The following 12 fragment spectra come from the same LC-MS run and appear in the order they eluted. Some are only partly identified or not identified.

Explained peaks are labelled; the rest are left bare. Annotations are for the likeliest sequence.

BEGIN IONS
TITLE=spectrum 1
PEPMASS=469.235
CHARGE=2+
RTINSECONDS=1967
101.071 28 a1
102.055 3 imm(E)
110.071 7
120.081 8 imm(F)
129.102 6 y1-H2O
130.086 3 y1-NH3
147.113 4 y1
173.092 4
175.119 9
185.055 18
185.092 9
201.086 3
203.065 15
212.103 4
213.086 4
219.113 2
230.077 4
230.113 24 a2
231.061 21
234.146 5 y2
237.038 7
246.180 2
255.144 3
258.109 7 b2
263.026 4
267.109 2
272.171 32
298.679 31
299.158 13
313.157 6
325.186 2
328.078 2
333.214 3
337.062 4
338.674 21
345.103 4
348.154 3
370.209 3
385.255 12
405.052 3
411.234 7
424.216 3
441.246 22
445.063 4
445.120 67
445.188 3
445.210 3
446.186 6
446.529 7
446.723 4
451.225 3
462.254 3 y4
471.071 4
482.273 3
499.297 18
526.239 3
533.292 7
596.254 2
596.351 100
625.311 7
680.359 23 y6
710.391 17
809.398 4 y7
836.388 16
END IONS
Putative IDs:
1) QEAFDISK, 65%
2) anything else, 35%

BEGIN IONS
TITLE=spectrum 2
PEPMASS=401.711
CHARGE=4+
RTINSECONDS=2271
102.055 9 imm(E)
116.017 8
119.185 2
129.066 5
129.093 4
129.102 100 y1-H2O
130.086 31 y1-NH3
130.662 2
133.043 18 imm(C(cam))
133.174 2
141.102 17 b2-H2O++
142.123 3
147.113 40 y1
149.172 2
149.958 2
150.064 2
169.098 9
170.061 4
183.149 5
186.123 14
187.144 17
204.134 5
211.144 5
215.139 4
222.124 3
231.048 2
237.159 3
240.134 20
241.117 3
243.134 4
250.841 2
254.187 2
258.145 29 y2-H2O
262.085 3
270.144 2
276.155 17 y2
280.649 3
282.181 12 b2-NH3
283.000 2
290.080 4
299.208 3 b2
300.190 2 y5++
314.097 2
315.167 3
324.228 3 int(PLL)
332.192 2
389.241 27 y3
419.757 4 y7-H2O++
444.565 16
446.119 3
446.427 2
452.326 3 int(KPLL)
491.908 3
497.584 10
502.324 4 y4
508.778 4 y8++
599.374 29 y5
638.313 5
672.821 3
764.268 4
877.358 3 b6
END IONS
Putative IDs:
1) (cam)-LKEC(cam)C(cam)EKPLLEK, 70%
2) anything else, 30%

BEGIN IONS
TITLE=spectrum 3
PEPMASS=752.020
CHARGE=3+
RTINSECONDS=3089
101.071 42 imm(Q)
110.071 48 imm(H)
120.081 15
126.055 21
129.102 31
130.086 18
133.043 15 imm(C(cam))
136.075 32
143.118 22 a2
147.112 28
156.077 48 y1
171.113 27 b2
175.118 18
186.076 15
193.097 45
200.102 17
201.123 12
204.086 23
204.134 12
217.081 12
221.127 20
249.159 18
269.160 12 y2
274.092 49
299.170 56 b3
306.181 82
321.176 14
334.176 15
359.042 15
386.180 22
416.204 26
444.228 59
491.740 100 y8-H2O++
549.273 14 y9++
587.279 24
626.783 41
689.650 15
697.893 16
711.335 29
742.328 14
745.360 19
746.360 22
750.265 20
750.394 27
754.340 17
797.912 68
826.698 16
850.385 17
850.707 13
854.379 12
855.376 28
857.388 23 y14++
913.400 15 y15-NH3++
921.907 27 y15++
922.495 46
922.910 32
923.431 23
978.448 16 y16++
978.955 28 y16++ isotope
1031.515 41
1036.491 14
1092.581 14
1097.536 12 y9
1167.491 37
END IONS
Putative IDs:
1) VAQLEAQC(cam)QEPC(cam)KDTVQIH, 85%
2) anything else, 15%
Modified residues: carbamidomethylation on C8 and carbamidomethylation on C12
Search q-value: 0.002
Taxon: Homo sapiens

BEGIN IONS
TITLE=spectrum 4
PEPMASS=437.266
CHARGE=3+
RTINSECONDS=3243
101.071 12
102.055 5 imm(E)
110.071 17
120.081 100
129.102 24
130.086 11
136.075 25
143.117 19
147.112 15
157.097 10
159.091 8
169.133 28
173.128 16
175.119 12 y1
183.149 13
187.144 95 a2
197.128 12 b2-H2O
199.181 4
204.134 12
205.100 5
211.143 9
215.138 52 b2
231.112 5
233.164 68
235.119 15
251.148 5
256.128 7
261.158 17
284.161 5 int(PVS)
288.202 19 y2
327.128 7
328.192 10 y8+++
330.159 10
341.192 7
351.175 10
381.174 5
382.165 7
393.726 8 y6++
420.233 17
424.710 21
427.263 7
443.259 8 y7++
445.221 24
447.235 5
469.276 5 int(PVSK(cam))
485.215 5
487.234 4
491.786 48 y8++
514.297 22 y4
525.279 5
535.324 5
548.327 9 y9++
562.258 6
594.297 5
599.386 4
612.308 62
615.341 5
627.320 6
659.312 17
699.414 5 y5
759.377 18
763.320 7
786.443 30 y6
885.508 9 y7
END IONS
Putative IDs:
1) TLLPVSK(cam)PEIR, 90%
Modified residues: carbamidomethylation on K7
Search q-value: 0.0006
Taxon: Homo sapiens

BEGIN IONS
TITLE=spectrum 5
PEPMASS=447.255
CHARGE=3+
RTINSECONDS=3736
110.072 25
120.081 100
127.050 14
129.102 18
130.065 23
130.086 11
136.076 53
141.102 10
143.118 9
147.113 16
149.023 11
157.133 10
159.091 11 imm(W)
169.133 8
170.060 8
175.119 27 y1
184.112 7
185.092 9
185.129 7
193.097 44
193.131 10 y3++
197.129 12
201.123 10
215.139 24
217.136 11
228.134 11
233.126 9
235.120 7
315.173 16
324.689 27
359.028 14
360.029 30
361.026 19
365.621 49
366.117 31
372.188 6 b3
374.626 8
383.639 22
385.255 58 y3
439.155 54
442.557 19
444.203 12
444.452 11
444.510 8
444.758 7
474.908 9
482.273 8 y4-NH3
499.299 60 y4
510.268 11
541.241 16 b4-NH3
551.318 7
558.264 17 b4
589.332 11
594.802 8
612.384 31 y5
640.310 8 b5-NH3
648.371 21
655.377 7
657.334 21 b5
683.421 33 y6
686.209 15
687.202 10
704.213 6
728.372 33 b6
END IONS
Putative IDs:
1) KGE(cam)WVALNPLR, 60%
2) (cam)-KGEWVALNPLR, 5%
3) anything else, 35%

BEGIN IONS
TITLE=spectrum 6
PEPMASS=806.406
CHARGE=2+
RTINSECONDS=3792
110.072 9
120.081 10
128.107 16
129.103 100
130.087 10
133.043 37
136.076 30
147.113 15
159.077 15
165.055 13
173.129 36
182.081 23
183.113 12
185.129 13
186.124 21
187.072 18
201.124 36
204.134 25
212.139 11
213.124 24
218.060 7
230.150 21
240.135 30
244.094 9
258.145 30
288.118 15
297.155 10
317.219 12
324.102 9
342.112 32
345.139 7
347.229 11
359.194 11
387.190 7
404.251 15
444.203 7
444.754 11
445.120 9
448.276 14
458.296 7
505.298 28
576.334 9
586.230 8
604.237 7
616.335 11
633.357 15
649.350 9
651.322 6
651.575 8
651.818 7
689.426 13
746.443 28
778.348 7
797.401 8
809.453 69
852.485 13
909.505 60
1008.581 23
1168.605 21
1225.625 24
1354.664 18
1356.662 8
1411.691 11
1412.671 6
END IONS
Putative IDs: none found

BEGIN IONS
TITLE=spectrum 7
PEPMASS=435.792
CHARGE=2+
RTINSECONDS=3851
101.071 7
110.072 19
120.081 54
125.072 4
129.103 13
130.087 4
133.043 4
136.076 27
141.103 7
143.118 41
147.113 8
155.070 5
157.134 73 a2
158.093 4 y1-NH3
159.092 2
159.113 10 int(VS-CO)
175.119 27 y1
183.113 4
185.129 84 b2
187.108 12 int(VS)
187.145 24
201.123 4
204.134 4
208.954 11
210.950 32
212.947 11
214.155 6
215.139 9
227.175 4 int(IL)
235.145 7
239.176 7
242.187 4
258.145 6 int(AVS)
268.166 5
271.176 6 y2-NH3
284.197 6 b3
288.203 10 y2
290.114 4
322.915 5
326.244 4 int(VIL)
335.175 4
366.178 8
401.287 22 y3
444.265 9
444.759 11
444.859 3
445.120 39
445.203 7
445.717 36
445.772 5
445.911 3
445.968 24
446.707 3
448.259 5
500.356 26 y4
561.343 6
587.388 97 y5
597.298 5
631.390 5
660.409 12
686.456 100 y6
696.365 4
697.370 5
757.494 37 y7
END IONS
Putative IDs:
1) LAVSVILR, 99%
Modified residues: none
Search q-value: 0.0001
Taxon: Homo sapiens

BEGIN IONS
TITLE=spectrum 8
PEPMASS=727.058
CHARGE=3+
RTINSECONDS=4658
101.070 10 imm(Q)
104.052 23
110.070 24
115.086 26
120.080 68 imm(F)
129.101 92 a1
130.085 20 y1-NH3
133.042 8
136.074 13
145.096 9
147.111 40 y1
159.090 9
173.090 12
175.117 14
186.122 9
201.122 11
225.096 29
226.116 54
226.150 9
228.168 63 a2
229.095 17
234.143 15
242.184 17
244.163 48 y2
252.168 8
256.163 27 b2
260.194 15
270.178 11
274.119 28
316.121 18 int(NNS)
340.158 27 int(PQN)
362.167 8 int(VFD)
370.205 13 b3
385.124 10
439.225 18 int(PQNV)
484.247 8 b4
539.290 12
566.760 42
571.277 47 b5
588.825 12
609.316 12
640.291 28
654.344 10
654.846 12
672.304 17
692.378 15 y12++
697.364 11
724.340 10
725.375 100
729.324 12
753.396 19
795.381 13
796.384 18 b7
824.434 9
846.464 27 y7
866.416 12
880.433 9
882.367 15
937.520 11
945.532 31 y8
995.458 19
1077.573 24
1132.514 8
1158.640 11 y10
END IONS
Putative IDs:
1) (cam)-VVNNSPQPQNVVFDVQIPK, 75%
2) anything else, 25%

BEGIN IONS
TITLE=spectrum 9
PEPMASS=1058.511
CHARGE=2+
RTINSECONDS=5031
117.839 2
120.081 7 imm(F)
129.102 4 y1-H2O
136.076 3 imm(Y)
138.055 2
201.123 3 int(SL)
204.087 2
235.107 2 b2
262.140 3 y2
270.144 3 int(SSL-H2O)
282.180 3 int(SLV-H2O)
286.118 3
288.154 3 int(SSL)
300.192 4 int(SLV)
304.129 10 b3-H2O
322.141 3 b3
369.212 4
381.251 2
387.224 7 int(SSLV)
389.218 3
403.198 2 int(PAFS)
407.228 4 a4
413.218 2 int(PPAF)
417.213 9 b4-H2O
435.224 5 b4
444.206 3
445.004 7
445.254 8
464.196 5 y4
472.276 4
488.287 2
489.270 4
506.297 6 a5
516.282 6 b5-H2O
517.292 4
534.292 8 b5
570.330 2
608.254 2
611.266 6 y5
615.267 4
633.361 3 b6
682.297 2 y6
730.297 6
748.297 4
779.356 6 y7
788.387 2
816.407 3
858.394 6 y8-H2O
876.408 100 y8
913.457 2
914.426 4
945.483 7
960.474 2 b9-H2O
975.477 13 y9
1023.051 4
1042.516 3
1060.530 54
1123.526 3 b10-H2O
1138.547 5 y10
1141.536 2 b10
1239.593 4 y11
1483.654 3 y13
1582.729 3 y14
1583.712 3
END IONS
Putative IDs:
1) FSSLVVDETYVPPAFSDDK, 99%
Modified residues: none
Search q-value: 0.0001
Taxon: Homo sapiens

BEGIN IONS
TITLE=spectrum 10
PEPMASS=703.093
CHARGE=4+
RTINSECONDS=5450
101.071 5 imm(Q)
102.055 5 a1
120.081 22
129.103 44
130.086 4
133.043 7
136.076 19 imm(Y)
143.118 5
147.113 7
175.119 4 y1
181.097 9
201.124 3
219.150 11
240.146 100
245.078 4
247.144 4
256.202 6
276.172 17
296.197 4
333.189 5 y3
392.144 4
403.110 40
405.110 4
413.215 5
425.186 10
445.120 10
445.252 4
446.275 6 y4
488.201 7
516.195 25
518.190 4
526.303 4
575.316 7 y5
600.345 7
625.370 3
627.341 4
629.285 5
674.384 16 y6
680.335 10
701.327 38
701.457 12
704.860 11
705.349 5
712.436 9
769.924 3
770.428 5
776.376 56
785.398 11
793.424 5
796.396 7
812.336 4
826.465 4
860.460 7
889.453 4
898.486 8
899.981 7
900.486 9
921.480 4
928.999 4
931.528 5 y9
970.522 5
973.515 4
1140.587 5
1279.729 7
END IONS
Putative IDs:
1) EYEM(ox)KLHTEAQIQ(deam)EEGTVVELTGR with an M+2 precursor, 40%
2) EYEM(ox)KLHTEAQ(deam)IQEEGTVVELTGR with an M+2 precursor, 35%
3) EYEM(ox)KLHTEAQIQEEGTVVELTGR with an M+3 precursor, 10%
4) anything else, 15%
Taxon: Homo sapiens

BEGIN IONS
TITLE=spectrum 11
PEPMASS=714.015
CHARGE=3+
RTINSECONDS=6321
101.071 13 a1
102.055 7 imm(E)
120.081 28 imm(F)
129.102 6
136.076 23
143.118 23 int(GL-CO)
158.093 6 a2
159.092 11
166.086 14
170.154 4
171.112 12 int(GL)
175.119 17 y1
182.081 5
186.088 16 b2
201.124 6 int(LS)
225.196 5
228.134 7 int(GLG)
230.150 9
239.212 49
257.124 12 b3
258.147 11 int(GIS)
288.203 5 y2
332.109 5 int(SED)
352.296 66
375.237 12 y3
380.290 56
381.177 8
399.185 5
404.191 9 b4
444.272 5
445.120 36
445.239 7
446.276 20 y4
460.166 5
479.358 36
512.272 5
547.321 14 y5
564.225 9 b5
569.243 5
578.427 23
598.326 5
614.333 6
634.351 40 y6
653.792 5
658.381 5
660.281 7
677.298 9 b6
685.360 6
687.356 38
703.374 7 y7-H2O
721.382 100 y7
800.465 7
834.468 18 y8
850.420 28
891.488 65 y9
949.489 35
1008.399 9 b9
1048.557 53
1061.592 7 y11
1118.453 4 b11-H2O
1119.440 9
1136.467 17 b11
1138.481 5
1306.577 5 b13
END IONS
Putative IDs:
1) (cam)-AGAFC(cam)LSEDAGLGISSTASLR, 55%
2) anything else, 45%

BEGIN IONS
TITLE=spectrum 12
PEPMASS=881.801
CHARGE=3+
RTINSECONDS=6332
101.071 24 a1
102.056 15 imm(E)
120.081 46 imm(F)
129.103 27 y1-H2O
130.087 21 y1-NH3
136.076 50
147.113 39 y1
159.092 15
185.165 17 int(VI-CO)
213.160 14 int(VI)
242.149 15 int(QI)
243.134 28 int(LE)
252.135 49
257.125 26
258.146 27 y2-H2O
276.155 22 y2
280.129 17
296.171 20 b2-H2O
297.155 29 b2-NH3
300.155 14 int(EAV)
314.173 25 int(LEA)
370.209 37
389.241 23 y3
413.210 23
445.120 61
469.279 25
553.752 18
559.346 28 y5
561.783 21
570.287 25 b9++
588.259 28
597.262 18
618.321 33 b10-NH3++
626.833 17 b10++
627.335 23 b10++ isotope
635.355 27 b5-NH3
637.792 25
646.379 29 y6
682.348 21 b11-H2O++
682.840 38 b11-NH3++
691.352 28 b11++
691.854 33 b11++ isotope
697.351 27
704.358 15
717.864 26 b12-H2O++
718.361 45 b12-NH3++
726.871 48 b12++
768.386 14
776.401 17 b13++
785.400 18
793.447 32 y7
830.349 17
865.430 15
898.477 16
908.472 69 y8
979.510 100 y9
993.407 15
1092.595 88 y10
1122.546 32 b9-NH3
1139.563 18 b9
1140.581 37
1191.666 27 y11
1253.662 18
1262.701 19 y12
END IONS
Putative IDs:
1) QK(cam)PQITEEQLEAVIADFSGLLEK, 60%
2) (cam)-QKPQITEEQLEAVIADFSGLLEK, 10%
3) anything else, 30%

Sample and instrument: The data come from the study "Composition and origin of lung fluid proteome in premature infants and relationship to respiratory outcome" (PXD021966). Material from Homo sapiens was analysed. Global proteomics of tracheal aspirate and plasma from intubated extremely premature infants with lung injury, to find the composition and origin of lung fluid proteins and candidate biomarkers of later respiratory outcome. This deposit contains tracheal aspirate and plasma runs from different infants. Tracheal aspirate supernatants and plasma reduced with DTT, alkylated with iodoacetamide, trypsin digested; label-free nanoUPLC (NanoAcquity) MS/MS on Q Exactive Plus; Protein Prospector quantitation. Proteins were cut into peptides with trypsin. Fragmentation type: HCD.